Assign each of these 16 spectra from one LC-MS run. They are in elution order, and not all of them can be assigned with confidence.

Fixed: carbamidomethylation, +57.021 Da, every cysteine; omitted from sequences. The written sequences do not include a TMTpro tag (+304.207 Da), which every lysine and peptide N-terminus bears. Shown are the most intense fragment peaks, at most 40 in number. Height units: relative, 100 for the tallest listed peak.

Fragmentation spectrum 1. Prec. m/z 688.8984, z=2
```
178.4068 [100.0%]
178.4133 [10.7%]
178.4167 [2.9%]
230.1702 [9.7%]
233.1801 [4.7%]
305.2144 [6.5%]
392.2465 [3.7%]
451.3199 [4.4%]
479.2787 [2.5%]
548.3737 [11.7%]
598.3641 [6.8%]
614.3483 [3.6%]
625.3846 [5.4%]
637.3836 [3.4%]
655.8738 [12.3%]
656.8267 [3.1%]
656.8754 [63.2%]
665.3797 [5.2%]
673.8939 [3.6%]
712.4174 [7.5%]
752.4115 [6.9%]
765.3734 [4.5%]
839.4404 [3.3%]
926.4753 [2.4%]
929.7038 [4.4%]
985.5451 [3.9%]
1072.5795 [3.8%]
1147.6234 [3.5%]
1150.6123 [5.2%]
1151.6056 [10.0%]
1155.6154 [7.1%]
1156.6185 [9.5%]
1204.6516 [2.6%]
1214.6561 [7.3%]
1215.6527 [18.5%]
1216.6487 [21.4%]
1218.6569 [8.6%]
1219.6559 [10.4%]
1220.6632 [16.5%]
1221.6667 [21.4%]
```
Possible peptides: {"SSSVSSSK": "85%"}
Protein match: DNA damage-binding protein 1 (DDB1, Q16531) | Position in protein: 762-769 | Residues whose order the peaks leave open: S3-V4
Annotation: y1 = 451.3199 | y3 = 625.3846 | y4 = 712.4174 | y7 = 985.5451 | b1 = 392.2465 | b2 = 479.2787 | b4 = 665.3797 | b5 = 752.4115 | b6 = 839.4404 | b7 = 926.4753 | a4 = 637.3836 | cleaved tag = 305.2144

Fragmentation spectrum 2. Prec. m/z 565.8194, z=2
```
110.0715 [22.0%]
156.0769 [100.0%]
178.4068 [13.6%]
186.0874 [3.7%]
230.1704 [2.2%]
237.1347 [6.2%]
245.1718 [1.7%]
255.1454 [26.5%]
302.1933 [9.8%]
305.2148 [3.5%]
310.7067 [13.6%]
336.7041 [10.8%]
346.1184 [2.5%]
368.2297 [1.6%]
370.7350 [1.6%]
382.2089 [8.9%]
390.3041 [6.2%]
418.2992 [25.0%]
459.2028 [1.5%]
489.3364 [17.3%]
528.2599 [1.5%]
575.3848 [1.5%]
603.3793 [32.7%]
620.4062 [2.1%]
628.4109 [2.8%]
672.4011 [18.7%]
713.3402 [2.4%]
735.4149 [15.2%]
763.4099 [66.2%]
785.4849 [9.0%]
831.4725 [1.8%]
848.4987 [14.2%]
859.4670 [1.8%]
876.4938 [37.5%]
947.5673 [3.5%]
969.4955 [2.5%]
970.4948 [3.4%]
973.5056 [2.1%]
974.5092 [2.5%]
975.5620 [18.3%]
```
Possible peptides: {"IANCIVH": "99%"}
Protein match: Serine/threonine-protein phosphatase 6 regulatory subunit 3 (PPP6R3, Q5H9R7) | Position in protein: 464-470 | Residues whose order the peaks leave open: none
Annotation: y1 = 156.0769 | y2 = 255.1454 | y3 = 368.2297 | y4 = 528.2599 | y6 = 713.3402 | b1 = 418.2992 | b2 = 489.3364 | b3 = 603.3793 | b4 = 763.4099 | b5 = 876.4938 | b6 = 975.5620 | y2-H2O = 237.1347 | b5-NH3 = 859.4670 | a1 = 390.3041 | a3 = 575.3848 | a4 = 735.4149 | a5 = 848.4987 | a6 = 947.5673 | AN internal = 186.0874 | ANC internal = 346.1184 | ANCI internal = 459.2028 | imm H = 110.0715 | cleaved tag = 305.2148

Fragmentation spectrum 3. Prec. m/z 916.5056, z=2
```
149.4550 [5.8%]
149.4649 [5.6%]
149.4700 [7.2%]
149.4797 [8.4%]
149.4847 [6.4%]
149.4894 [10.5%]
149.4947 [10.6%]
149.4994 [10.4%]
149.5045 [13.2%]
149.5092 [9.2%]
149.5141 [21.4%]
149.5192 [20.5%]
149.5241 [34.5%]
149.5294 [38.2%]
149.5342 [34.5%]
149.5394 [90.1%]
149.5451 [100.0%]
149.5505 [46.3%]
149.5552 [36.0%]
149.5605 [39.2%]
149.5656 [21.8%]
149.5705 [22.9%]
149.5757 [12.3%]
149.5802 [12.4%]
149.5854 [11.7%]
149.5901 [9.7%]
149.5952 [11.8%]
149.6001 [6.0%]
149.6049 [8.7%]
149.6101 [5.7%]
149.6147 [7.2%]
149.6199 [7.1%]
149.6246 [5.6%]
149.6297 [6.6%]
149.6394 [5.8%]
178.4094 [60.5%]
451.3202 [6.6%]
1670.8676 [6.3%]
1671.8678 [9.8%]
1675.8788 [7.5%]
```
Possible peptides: {"TLGSQTSSWEK": "50%"}
Annotation: y1 = 451.3202

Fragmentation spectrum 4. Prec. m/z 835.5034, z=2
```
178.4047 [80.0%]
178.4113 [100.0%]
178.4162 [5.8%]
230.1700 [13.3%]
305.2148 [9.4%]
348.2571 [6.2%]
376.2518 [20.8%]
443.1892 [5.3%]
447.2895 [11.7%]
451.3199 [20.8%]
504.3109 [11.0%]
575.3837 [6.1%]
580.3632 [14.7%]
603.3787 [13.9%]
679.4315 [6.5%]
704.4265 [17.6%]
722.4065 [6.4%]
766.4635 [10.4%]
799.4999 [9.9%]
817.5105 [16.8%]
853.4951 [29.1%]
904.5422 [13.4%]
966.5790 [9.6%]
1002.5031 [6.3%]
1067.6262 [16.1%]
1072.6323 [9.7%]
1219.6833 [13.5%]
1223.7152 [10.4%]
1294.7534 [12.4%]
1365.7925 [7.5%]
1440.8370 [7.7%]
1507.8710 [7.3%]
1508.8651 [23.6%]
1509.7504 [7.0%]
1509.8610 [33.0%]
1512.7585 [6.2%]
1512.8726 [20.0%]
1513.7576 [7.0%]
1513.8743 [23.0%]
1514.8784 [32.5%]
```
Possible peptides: {"AAGVTISSVEK": "99%"}
Protein match: Pyrroline-5-carboxylate reductase 2 (PYCR2, Q96C36) | Position in protein: 96-106 | Residues whose order the peaks leave open: none
Annotation: y1 = 451.3199 | y2 = 580.3632 | y3 = 679.4315 | y4 = 766.4635 | y5 = 853.4951 | y6 = 966.5790 | y7 = 1067.6262 | y9 = 1223.7152 | y10 = 1294.7534 | b1 = 376.2518 | b2 = 447.2895 | b3 = 504.3109 | b4 = 603.3787 | b5 = 704.4265 | b6 = 817.5105 | b7 = 904.5422 | b10 = 1219.6833 | b6-H2O = 799.4999 | b9-H2O = 1072.6323 | a1 = 348.2571 | a4 = 575.3837 | cleaved tag = 305.2148

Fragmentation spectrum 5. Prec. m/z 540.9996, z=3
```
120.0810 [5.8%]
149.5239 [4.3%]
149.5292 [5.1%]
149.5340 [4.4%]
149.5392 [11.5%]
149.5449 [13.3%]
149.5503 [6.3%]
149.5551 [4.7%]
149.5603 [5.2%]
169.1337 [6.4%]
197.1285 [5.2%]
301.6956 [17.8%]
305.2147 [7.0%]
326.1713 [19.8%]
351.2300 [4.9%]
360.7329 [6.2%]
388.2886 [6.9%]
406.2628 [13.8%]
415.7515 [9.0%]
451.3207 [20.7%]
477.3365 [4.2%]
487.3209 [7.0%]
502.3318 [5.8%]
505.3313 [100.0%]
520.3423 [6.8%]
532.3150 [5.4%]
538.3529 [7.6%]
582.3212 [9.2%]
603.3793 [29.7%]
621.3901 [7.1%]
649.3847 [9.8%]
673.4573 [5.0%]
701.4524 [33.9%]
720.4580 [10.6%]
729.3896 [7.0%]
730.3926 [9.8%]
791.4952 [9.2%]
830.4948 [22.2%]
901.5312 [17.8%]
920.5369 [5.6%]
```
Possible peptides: {"TVPVEAVT(-18.01)SK": "55%", "TVPVEAVTS(-18.01)K": "35%"}
The peaks do not settle the modification site.
Protein match: Src substrate cortactin (CTTN, Q14247) | Position in protein: 337-346
Annotation (top candidate): y1 = 451.3207 | y2 = 538.3529 | y3 = 621.3901 | y4 = 720.4580 | y4(2+) = 360.7329 | y5 = 791.4952 | y6 = 920.5369 | b1 = 406.2628 | b2 = 505.3313 | b4 = 701.4524 | b5 = 830.4948 | b6 = 901.5312 | y2-H2O = 520.3423 | y3-H2O = 603.3793 | b2-H2O = 487.3209 | a2 = 477.3365 | a4 = 673.4573 | VP-CO internal = 169.1337 | VP internal = 197.1285 | PVE internal = 326.1713 | cleaved tag = 305.2147

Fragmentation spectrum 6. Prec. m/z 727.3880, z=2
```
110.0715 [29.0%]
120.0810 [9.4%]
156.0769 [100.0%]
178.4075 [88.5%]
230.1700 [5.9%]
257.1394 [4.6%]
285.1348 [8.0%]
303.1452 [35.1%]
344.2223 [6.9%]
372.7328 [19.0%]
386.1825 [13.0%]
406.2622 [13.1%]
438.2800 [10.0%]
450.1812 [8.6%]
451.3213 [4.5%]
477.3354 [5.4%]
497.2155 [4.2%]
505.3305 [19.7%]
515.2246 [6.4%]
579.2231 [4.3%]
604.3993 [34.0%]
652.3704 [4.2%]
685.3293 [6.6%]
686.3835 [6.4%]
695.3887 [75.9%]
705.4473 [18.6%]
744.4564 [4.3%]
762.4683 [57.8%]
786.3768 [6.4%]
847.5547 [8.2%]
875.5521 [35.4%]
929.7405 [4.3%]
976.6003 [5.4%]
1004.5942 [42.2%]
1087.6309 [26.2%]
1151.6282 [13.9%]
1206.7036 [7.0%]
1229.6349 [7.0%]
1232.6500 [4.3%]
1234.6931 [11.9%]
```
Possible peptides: {"TVVTGIEM(+15.99)FH": "99%"}
Protein match: Elongation factor Tu, mitochondrial (TUFM, P49411) | Position in protein: 304-313 | Residues whose order the peaks leave open: none
Annotation: y1 = 156.0769 | y2 = 303.1452 | y3 = 450.1812 | y4 = 579.2231 | b1 = 406.2622 | b2 = 505.3305 | b3 = 604.3993 | b4 = 705.4473 | b5 = 762.4683 | b6 = 875.5521 | b7 = 1004.5942 | b8 = 1151.6282 | y2-H2O = 285.1348 | y3-CH4SO = 386.1825 | y4-CH4SO = 515.2246 | y6-CH4SO = 685.3293 | y7-CH4SO = 786.3768 | b5-H2O = 744.4564 | b8-CH4SO = 1087.6309 | b9-CH4SO = 1234.6931 | a2 = 477.3354 | a6 = 847.5547 | a7 = 976.6003 | prec-CH4SO(2+) = 695.3887 | imm H = 110.0715 | imm F = 120.0810

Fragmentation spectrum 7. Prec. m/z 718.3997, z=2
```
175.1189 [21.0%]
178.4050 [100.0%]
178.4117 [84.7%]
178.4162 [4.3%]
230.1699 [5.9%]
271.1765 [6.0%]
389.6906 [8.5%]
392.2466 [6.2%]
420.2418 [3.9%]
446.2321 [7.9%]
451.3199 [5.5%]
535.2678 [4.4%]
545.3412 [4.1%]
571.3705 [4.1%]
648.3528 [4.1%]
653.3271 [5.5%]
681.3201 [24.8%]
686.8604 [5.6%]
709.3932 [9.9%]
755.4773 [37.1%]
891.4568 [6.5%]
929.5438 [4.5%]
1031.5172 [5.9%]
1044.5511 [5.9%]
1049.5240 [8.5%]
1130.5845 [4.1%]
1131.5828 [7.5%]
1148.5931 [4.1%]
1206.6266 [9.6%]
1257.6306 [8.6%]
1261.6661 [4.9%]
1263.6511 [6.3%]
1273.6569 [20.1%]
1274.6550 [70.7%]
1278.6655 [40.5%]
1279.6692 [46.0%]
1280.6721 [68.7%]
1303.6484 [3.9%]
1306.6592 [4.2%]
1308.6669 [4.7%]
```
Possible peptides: {"SCEPLASVLR": "99%"}
Protein match: Ribonuclease inhibitor (RNH1, P13489) | Position in protein: 158-167 | Residues whose order the peaks leave open: C2-E3, P4-L5, A6-S7
Annotation: y1 = 175.1189 | y5 = 545.3412 | y7 = 755.4773 | y9 = 1044.5511 | b1 = 392.2466 | b3 = 681.3201 | b5 = 891.4568 | b7 = 1049.5240 | b8 = 1148.5931 | y2-NH3 = 271.1765 | b7-H2O = 1031.5172 | b8-H2O = 1130.5845 | a3 = 653.3271 | prec-H2O(2+) = 709.3932

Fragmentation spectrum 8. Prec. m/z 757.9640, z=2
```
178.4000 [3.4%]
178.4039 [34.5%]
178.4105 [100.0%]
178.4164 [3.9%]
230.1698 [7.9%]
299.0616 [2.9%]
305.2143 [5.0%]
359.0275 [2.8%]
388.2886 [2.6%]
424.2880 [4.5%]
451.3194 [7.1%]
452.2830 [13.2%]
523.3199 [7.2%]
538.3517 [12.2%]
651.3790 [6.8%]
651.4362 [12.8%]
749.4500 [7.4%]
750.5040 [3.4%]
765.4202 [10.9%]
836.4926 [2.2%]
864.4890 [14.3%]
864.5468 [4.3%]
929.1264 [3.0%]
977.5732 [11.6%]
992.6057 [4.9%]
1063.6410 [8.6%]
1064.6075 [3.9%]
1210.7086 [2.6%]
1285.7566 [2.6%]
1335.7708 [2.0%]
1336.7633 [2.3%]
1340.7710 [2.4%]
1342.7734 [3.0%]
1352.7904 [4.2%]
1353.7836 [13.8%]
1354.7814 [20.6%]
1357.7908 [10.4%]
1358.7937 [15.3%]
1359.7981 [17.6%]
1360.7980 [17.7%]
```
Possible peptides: {"FAQNVLSK": "99%"}
Protein match: FACT complex subunit SSRP1 (SSRP1, Q08945) | Position in protein: 181-188 | Residues whose order the peaks leave open: none
Annotation: y1 = 451.3194 | y2 = 538.3517 | y3 = 651.4362 | y4 = 750.5040 | y5 = 864.5468 | y6 = 992.6057 | y7 = 1063.6410 | b1 = 452.2830 | b2 = 523.3199 | b3 = 651.3790 | b4 = 765.4202 | b5 = 864.4890 | b6 = 977.5732 | b7 = 1064.6075 | a1 = 424.2880 | a5 = 836.4926 | prec-NH3(2+) = 749.4500 | cleaved tag = 305.2143

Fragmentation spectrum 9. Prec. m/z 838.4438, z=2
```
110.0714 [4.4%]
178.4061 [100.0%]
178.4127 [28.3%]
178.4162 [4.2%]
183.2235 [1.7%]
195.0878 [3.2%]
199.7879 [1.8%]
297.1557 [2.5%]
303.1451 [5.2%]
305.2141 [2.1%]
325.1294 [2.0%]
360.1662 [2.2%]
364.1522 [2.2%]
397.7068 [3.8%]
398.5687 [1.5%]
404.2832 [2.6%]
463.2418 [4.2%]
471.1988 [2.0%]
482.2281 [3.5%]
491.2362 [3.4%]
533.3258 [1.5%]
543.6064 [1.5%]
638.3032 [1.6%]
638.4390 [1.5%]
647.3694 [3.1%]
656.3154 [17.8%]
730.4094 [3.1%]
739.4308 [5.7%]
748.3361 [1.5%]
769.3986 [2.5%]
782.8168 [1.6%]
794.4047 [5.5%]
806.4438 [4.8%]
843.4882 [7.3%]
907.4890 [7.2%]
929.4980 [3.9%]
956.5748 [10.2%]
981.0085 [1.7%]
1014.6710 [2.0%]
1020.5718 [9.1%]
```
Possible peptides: {"VENM(+15.99)IIPAQGHF": "99%"}
Protein match: Protein ERGIC-53 (LMAN1, P49257) | Position in protein: 233-244 | Residues whose order the peaks leave open: P7-Q9, H11-F12
Annotation: y2 = 303.1451 | y3 = 360.1662 | y6 = 656.3154 | y7 = 769.3986 | b1 = 404.2832 | b2 = 533.3258 | b3 = 647.3694 | b4 = 794.4047 | b5 = 907.4890 | b6 = 1020.5718 | y4-NH3 = 471.1988 | b4-CH4SO = 730.4094 | b5-CH4SO = 843.4882 | b6-CH4SO = 956.5748 | prec-CH4SO(2+) = 806.4438 | PAQ internal = 297.1557 | PAQGH internal = 491.2362 | imm H = 110.0714 | cleaved tag = 305.2141

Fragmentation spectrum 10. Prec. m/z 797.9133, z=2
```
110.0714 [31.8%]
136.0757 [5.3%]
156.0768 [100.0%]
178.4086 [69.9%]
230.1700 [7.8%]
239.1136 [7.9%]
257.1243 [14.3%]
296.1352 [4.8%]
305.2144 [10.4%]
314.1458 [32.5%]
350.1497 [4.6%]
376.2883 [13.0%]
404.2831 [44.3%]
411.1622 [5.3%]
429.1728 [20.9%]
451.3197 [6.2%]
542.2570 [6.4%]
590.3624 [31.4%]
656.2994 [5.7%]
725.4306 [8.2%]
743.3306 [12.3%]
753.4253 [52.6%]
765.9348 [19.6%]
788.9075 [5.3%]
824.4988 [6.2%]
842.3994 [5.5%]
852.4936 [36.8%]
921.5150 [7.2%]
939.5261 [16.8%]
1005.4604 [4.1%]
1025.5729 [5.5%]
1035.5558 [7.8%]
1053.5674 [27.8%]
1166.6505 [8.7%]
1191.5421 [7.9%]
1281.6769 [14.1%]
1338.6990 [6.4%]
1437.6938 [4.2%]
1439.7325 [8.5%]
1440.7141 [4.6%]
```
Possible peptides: {"VWYVSNIDGTH": "99%"}
Protein match: Glucose-6-phosphate isomerase (GPI, P06744) | Position in protein: 181-191 | Residues whose order the peaks leave open: none
Annotation: y1 = 156.0768 | y2 = 257.1243 | y3 = 314.1458 | y4 = 429.1728 | y5 = 542.2570 | y6 = 656.2994 | y7 = 743.3306 | y8 = 842.3994 | y9 = 1005.4604 | y10 = 1191.5421 | b1 = 404.2831 | b2 = 590.3624 | b3 = 753.4253 | b4 = 852.4936 | b5 = 939.5261 | b6 = 1053.5674 | b7 = 1166.6505 | b8 = 1281.6769 | b9 = 1338.6990 | y2-H2O = 239.1136 | y3-H2O = 296.1352 | y4-H2O = 411.1622 | b5-H2O = 921.5150 | b6-H2O = 1035.5558 | a1 = 376.2883 | a3 = 725.4306 | a4 = 824.4988 | a6 = 1025.5729 | prec-H2O(2+) = 788.9075 | WY internal = 350.1497 | imm H = 110.0714 | imm Y = 136.0757 | cleaved tag = 305.2144

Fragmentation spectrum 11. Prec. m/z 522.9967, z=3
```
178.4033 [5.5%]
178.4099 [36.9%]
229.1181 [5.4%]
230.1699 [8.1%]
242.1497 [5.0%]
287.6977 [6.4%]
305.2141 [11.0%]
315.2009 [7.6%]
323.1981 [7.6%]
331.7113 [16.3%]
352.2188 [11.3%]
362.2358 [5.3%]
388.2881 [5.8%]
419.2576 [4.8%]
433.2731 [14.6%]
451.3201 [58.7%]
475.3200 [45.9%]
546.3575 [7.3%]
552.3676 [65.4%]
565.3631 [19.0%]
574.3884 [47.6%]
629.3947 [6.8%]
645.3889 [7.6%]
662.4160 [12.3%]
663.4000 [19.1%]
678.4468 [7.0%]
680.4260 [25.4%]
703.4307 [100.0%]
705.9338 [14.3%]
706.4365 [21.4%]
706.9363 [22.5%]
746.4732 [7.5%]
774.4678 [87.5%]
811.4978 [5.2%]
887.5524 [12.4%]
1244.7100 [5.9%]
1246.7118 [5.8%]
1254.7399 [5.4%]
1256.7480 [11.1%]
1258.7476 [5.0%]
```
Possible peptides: {"GLVQ(+0.98)ALQTK": "99%"}
Protein match: Fatty acid synthase (FASN, P49327) | Position in protein: 1143-1151 | Residues whose order the peaks leave open: none
Annotation: y1 = 451.3201 | y2 = 552.3676 | y3 = 680.4260 | b1 = 362.2358 | b2 = 475.3200 | b3 = 574.3884 | b4 = 703.4307 | b5 = 774.4678 | b6 = 887.5524 | y3-H2O = 662.4160 | y3-NH3 = 663.4000 | y3-H2O(2+) = 331.7113 | a5 = 746.4732 | VQ(+0.98) internal = 229.1181 | LQ internal = 242.1497 | cleaved tag = 305.2141

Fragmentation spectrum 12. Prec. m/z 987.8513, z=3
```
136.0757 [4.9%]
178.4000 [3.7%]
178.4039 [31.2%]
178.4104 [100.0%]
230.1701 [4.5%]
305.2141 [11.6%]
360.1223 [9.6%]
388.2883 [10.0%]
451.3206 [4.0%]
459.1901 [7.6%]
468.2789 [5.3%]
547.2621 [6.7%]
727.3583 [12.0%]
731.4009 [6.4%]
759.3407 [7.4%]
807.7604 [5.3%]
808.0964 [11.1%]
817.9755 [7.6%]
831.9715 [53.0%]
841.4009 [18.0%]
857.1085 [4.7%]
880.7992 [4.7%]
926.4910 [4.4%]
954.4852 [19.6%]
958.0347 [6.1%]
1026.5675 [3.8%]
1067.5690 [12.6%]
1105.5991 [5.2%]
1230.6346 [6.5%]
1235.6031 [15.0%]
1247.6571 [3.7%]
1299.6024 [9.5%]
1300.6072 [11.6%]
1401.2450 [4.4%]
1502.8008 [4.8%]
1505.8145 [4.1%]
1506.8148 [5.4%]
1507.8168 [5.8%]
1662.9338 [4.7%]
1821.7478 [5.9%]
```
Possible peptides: {"YSGDNIIYKPPGHSAPDM(+15.99)VYL": "70%", "YSGDNIIYKPP(+15.99)GHSAPDMVYL": "15%"}
The peaks do not settle the modification site.
Protein match: Endoplasmic reticulum resident protein 44 (ERP44, Q9BS26) | Position in protein: 204-224
Annotation (top candidate): y12 = 1299.6024 | b1 = 468.2789 | b4 = 727.3583 | b5 = 841.4009 | b6 = 954.4852 | b7 = 1067.5690 | b8 = 1230.6346 | b9 = 1662.9338 | b9(2+) = 831.9715 | y12-CH4SO = 1235.6031 | a6 = 926.4910 | PDM(+15.99) internal = 360.1223 | PDM(+15.99)V internal = 459.1901 | PPGHSA internal = 547.2621 | imm Y = 136.0757 | cleaved tag = 305.2141 | y12 iso1 = 1300.6072

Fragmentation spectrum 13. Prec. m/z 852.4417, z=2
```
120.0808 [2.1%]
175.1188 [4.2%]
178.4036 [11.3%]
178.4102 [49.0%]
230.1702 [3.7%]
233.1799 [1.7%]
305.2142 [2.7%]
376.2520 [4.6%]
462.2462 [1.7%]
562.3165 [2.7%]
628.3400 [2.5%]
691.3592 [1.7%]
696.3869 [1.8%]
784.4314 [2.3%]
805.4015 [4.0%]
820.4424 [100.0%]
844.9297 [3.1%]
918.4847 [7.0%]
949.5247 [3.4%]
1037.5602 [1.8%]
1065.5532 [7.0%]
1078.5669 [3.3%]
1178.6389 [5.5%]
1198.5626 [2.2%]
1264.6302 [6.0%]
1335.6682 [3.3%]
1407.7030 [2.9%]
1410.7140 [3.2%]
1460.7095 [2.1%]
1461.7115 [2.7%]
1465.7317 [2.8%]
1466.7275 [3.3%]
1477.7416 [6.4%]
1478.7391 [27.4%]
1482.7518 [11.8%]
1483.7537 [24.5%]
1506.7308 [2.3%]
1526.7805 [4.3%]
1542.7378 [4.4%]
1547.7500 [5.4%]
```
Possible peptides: {"AGEENLFIFGM(+15.99)R": "90%"}
Protein match: Glycogen phosphorylase, liver form (PYGL, P06737) | Position in protein: 704-715 | Residues whose order the peaks leave open: G2-E3, F9-M11
Annotation: y1 = 175.1188 | b1 = 376.2520 | b3 = 562.3165 | b4 = 691.3592 | b5 = 805.4015 | b6 = 918.4847 | b7 = 1065.5532 | b8 = 1178.6389 | y4-CH4SO = 462.2462 | y8-CH4SO = 949.5247 | y9-CH4SO = 1078.5669 | y11-CH4SO = 1264.6302 | a7 = 1037.5602 | prec-CH4SO(2+) = 820.4424 | imm F = 120.0808 | cleaved tag = 305.2142

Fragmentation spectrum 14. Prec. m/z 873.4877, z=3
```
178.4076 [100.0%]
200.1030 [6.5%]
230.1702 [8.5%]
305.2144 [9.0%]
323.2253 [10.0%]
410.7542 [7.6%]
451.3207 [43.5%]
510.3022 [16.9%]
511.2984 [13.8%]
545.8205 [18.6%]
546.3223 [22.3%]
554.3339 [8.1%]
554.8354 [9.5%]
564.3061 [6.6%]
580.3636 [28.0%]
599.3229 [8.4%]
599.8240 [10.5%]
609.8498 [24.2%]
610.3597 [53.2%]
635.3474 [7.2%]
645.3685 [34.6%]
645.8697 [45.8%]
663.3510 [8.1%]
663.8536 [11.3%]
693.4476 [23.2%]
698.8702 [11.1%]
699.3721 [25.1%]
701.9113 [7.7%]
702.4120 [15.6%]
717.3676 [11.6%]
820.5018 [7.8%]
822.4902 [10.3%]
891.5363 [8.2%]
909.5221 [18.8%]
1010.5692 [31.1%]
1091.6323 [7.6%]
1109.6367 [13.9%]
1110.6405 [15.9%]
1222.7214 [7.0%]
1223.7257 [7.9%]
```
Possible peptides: {"CH(+15.99)VPLAQAQALVTSELEK": "70%"}
Annotation: y1 = 451.3207 | y2 = 580.3636 | y3 = 693.4476 | y4 = 822.4902 | y5 = 909.5221 | y6 = 1010.5692 | y7 = 1109.6367 | y8 = 1222.7214 | b3 = 717.3676 | b8(2+) = 599.3229 | b9(2+) = 663.3510 | b10(2+) = 698.8702 | y7-H2O = 1091.6323 | y7-H2O(2+) = 546.3223 | y10-H2O(2+) = 702.4120 | cleaved tag = 305.2144 | b8(2+) iso1 = 599.8240 | b9(2+) iso1 = 663.8536 | y7 iso1 = 1110.6405 | y8 iso1 = 1223.7257

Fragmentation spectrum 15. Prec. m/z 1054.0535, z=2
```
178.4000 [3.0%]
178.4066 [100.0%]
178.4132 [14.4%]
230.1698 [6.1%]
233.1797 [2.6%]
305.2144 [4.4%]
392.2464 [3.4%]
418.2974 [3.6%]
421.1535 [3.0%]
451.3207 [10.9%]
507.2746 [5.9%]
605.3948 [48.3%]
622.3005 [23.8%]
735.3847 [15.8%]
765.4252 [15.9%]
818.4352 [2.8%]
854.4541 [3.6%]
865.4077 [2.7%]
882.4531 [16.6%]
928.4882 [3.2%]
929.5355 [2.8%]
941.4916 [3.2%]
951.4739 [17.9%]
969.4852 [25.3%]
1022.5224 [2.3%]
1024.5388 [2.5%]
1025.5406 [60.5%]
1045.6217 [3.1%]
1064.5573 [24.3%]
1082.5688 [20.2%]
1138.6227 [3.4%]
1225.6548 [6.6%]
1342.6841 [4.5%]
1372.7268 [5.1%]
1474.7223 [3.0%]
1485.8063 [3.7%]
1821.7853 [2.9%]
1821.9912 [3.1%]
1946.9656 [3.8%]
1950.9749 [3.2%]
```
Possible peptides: {"SDDLFSLPYCPGK": "99%"}
Residues whose order the peaks leave open: P11-G12
Annotation: y1 = 451.3207 | y3 = 605.3948 | y4 = 765.4252 | y5 = 928.4882 | y6 = 1025.5406 | y7 = 1138.6227 | y8 = 1225.6548 | y9 = 1372.7268 | y10 = 1485.8063 | b1 = 392.2464 | b2 = 507.2746 | b3 = 622.3005 | b4 = 735.3847 | b5 = 882.4531 | b6 = 969.4852 | b7 = 1082.5688 | b9 = 1342.6841 | b6-H2O = 951.4739 | b7-H2O = 1064.5573 | a5 = 854.4541 | a6 = 941.4916 | PYC internal = 421.1535 | cleaved tag = 305.2144

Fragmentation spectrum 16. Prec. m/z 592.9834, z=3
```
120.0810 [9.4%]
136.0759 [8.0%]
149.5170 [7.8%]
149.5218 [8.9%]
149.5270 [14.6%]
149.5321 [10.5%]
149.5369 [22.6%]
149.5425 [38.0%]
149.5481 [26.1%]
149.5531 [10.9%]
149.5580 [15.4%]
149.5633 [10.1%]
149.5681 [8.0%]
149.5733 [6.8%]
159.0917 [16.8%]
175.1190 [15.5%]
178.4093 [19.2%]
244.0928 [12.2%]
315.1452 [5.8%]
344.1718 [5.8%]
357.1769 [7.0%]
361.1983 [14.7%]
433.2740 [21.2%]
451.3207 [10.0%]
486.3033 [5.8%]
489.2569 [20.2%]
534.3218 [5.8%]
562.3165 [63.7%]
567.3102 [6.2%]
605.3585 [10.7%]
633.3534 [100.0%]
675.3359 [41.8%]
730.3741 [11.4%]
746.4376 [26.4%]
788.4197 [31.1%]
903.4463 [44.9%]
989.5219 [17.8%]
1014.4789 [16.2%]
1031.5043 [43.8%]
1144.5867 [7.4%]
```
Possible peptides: {"QEAIQDLWQWR": "99%"}
Protein match: Nucleophosmin (NPM1, P06748) | Position in protein: 281-291 | Residues whose order the peaks leave open: none
Annotation: y1 = 175.1190 | y2 = 361.1983 | y3 = 489.2569 | y4 = 675.3359 | y5 = 788.4197 | y6 = 903.4463 | y7 = 1031.5043 | y8 = 1144.5867 | b1 = 433.2740 | b2 = 562.3165 | b3 = 633.3534 | b4 = 746.4376 | b6 = 989.5219 | y2-NH3 = 344.1718 | y7-NH3 = 1014.4789 | a2 = 534.3218 | a3 = 605.3585 | QD internal = 244.0928 | WQ internal = 315.1452 | IQD internal = 357.1769 | imm W = 159.0917

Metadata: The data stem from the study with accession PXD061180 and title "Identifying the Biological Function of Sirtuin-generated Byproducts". The biological source of the sample is Homo sapiens. The enzyme used for digestion was trypsin. Instrument = Orbitrap Fusion Lumos; fragmentation = HCD.